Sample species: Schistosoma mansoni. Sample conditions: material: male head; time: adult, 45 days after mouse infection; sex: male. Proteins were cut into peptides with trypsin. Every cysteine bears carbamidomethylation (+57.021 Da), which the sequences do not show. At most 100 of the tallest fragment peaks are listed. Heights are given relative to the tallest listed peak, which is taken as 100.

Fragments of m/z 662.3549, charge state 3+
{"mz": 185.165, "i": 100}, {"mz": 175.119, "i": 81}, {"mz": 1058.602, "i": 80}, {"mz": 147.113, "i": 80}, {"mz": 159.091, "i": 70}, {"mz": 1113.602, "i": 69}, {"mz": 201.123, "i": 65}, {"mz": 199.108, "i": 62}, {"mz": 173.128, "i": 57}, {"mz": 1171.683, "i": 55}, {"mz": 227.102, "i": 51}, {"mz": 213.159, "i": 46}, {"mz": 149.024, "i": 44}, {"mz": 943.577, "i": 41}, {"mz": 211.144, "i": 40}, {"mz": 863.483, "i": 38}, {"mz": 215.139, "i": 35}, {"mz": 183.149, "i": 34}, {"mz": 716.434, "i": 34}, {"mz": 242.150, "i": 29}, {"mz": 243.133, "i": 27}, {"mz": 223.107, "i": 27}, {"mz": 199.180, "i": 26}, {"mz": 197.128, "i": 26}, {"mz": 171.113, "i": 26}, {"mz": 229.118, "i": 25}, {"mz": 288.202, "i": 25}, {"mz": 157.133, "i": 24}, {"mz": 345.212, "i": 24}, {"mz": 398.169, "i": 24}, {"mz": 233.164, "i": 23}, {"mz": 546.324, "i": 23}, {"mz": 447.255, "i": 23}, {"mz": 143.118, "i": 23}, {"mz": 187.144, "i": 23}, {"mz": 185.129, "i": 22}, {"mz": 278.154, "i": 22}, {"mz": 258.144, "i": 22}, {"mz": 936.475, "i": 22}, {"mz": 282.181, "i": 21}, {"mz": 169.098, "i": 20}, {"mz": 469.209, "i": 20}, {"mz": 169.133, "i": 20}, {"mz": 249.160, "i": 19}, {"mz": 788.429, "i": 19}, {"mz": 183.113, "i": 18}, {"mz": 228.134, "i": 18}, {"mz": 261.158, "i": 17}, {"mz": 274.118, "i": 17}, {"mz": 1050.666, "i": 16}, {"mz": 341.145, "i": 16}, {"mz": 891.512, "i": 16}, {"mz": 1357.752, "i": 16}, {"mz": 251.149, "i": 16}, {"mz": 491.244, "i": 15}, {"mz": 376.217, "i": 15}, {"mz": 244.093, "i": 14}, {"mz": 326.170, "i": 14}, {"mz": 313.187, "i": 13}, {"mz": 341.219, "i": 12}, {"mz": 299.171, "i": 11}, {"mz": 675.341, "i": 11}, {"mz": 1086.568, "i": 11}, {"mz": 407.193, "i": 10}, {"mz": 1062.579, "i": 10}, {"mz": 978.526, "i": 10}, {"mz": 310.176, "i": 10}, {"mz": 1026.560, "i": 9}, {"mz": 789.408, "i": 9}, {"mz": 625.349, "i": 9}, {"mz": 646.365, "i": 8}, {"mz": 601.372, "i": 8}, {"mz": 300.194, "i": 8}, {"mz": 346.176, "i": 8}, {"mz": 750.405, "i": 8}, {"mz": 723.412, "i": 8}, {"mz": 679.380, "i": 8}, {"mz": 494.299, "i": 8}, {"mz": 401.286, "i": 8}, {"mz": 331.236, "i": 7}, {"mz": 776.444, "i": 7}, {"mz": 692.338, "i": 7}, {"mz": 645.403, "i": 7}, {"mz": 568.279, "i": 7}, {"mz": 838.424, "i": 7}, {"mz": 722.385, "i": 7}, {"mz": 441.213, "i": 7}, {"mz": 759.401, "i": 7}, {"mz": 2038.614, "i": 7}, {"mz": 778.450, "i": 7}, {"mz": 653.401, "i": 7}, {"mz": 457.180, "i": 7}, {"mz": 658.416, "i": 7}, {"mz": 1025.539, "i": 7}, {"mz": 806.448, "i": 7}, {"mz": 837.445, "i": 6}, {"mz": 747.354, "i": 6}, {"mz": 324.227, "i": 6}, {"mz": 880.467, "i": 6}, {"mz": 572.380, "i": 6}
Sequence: LPENSSWIDSVRPLLMK - 99%
Theoretical neutral mass: 1984.0452 Da
Intensity explained: 23%
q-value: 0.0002
Source protein: Ubiquitin carboxyl-terminal hydrolase (G4V7F4)
Position in protein: 187-203
Species: Schistosoma mansoni
Annotated peaks:
- y1, 147.113
- y2, 278.154
- y5, 601.372
- y8, 943.577
- y9, 1058.602
- y10, 1171.683
- y11, 1357.752
- y11²⁺, 679.380
- y16²⁺, 936.475
- b2, 211.144
- b14-NH3²⁺, 789.408
- a2, 183.149
- int PLL, 324.227
- int PEN, 341.145
- imm W, 159.091